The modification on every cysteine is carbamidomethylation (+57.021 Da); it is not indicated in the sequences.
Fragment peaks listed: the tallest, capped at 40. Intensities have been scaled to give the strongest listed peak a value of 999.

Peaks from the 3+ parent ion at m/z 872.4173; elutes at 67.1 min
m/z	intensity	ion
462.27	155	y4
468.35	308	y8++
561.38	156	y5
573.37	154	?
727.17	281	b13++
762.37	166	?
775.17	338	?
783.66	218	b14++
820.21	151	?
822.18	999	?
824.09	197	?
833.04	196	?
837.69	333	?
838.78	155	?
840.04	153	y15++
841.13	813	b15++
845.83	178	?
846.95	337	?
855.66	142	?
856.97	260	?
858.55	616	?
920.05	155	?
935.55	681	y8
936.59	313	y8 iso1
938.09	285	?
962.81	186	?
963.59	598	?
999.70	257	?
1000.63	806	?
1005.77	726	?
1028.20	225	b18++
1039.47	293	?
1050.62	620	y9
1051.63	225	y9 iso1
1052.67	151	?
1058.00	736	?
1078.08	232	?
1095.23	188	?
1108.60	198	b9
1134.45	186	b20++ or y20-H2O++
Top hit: TDLNHENLK[+43.0058]GGDDLDPNYVLSSR (less likely)

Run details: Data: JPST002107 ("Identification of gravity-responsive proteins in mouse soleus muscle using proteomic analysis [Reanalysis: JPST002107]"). The sample was sourced from Mus musculus. Recorded for this sample: strain: C57BL/6J; material: soleus muscle; treatment: hypergravity. The sample was digested using trypsin. Instrument: LTQ Orbitrap Elite. The fragment scans are low resolution (about ±0.5 m/z).